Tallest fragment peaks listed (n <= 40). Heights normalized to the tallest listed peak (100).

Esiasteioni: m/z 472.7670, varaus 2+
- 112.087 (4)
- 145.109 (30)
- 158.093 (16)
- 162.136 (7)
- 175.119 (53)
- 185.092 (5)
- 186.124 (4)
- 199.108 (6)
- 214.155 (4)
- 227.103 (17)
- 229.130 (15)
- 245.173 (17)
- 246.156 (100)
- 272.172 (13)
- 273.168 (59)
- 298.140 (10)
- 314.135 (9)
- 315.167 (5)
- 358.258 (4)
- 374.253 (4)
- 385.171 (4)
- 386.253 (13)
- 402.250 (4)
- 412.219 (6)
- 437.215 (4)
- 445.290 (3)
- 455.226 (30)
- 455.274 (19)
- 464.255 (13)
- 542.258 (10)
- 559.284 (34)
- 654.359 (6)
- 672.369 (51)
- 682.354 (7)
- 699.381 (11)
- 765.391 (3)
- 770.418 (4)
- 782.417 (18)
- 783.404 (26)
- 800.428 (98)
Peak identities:
112.087 Imm-R-NH3
145.109 whole tag
158.093 y1-NH3
175.119 y1
185.092 internal-SP
199.108 internal-PE-CO
227.103 internal-PE
229.130 y2-NH3
245.173 a1
246.156 y2
273.168 b1
298.140 internal-PEA
314.135 internal-SPE
358.258 a2
385.171 internal-SPEA
386.253 b2
445.290 a3
455.226 y4-NH3
455.274 b3-H2O
464.255 precursor-NH3 2+
542.258 y5-NH3
559.284 y5
654.359 y6-H2O
672.369 y6
682.354 b5-NH3
699.381 b5
770.418 b6
Candidates:
* [+144.1021]-QISPEAR, probability 95%
Theoretical neutral mass: 943.5209 Da | Precursor mass error: -1.5 ppm | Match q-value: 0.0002 | Protein match: ADP/ATP translocase 4 (Slc25a31, Q3V132) | Location: 57-63 | Neutral mass: 943.519 Da | Order taken from the database: S3-E5

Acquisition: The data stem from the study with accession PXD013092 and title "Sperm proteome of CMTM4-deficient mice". Taxonomy: Mus musculus. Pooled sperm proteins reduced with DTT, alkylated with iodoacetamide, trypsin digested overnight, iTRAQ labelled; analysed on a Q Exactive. Experimental condition: material: sperm; itraq mix: Cmtm4 knockout and wild type. The peptides result from digestion with trypsin. The instrument was Q Exactive.